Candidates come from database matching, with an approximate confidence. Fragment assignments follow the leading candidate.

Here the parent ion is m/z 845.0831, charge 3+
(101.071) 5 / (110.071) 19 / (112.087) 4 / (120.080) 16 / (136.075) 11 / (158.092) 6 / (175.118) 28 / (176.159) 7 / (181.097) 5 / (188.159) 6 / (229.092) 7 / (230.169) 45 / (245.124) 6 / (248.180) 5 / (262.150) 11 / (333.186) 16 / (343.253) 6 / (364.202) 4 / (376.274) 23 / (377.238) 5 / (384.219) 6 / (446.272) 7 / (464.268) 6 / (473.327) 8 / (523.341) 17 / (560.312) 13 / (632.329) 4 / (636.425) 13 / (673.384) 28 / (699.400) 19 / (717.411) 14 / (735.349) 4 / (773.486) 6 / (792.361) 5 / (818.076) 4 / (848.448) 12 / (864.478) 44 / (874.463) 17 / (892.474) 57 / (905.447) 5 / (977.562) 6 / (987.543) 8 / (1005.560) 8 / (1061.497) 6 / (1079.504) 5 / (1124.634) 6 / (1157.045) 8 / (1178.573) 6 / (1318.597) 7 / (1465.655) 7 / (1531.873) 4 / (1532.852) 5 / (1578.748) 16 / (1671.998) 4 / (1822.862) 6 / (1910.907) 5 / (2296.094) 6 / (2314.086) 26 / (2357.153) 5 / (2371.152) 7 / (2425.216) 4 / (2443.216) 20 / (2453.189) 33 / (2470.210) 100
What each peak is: Imm-Q 101.071, Imm-H 110.071, Imm-F 120.080, Imm-Y 136.075, whole tag 230.169, y1 376.274, y2 523.341, b3 632.329, y3 636.425, y4 773.486, b4 792.361, b5 905.447, b7-H2O 1061.497, b7 1079.504, b8 1178.573
Leading candidate: [TMT6plex]-ELC[Carbamidomethyl]C[Carbamidomethyl]ISSVYQC[Carbamidomethyl]MHLFK[TMT6plex] (prob. 98%)
Mods: a TMT 6/10/11-plex tag on the N-terminus, carbamidomethylation on C3, carbamidomethylation on C4, carbamidomethylation on C11 and a TMT 6/10/11-plex tag on K16
Precursor error: -5.1 ppm
Share of listed intensity explained: 22%
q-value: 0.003
Protein match: Aspartyl aminopeptidase (NEMVEDRAFT_v1g238321, A7RHL4)
Residues: 440-455
Observed mass: 2532.227 Da

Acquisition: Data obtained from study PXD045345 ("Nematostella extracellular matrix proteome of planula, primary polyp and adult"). Sample: Nematostella vectensis. Sample details: material: decellularized mesoglea (extracellular matrix). Protease used: trypsin. MS/MS acquired on Q Exactive.